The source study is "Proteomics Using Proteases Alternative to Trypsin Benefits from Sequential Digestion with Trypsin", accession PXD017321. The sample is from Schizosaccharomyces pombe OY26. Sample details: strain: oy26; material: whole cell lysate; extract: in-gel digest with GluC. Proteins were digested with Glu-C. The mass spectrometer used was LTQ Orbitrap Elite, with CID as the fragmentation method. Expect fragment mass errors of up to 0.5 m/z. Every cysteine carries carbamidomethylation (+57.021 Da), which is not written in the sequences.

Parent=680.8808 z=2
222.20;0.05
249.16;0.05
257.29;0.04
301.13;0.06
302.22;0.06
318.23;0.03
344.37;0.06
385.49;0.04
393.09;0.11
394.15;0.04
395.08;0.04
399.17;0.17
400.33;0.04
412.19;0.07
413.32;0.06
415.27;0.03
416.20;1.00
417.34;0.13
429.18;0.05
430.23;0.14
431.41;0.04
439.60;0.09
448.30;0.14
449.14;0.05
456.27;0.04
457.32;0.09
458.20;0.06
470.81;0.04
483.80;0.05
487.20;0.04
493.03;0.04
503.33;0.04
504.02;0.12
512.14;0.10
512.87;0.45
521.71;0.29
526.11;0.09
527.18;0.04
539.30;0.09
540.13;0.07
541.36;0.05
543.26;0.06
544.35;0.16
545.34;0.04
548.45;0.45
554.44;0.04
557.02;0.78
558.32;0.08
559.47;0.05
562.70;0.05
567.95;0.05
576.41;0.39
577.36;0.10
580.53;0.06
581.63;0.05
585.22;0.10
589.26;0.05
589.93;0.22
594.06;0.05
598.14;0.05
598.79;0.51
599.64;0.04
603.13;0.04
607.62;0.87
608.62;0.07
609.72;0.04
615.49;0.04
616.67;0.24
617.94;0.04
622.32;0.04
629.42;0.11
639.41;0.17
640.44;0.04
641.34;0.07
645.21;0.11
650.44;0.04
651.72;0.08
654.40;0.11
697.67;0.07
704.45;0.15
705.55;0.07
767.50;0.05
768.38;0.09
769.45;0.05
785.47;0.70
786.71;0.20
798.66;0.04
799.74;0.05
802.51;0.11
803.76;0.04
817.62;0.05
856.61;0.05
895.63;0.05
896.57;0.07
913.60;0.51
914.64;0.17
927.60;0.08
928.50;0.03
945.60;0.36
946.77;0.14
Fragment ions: 249.16 is y2, 448.30 is y4, 576.41 is y5, 704.45 is y6, 817.62 is y7, 945.60 is y8, 301.13 is b3, 416.20 is b4, 544.35 is b5, 785.47 is b7, 913.60 is b8, 457.32 is b8²⁺, 557.02 is b10²⁺, 607.62 is b11²⁺, 302.22 is y3-H2O, 430.23 is y4-H2O, 558.32 is y5-H2O, 927.60 is y8-H2O, 399.17 is b4-NH3, 639.41 is b6-H2O, 767.50 is b7-H2O, 768.38 is b7-NH3, 895.63 is b8-H2O, 896.57 is b8-NH3, 629.42 is a6, 400.33 is b4-NH3+i, 417.34 is b4+i, 431.41 is y4-H2O+i, 449.14 is y4+i, 545.34 is b5+i, 577.36 is y5+i, 705.55 is y6+i, 769.45 is b7-NH3+i, 914.64 is b8+i, 946.77 is y8+i
Peptide: RSGDKLKKQATE [0.99]
Modified residues: none
Formula: C56H101N19O20
Bonds covered: 8 of 11
Source protein: Reticulon-like protein 1 (rtn1, P53694)
Stretches of unproven order: R1-G3, Q9-A10